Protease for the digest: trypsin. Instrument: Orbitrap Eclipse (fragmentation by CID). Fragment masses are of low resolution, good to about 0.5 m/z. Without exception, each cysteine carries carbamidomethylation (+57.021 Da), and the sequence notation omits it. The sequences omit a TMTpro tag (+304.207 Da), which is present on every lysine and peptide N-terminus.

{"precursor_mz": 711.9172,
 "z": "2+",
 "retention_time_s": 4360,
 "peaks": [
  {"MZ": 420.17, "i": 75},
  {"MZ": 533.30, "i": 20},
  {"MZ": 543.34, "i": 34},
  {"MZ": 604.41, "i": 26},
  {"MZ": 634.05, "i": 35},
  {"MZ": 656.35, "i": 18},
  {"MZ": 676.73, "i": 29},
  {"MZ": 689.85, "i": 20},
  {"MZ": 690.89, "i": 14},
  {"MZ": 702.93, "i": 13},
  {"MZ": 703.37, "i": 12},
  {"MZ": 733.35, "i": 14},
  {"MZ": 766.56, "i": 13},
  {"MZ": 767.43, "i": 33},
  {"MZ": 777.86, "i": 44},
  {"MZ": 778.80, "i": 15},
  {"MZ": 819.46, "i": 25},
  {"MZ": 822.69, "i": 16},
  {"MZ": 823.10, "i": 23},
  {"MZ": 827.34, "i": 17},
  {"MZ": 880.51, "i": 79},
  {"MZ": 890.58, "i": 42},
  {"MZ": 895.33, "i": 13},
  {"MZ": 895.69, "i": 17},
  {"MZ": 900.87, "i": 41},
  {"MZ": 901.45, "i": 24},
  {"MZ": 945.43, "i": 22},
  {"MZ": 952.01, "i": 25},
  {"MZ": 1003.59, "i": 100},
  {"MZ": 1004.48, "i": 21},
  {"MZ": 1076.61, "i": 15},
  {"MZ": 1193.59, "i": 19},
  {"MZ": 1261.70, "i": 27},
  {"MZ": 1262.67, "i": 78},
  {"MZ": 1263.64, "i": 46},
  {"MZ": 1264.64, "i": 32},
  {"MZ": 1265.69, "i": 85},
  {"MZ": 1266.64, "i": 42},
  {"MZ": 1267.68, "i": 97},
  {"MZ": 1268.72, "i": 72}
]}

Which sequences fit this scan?
1. DIAYLPVTAR [99%]

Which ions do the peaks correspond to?
b1	420.17
b2	533.30
y5	543.34
b3	604.41
y6	656.35
parent-H2O^2	702.93
b4	767.43
y7	819.46
b5	880.51
y8	890.58
y9	1003.59
y9 13C	1004.48
b7	1076.61

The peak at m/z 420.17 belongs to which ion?
The ion b1 gives the peak at m/z 420.17; it corresponds to the first residue (D), charge 1+.

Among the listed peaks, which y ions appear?
y5, y6, y7, y8 and y9.

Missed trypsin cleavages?
Zero.

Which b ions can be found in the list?
b1, b2, b3, b4, b5 and b7.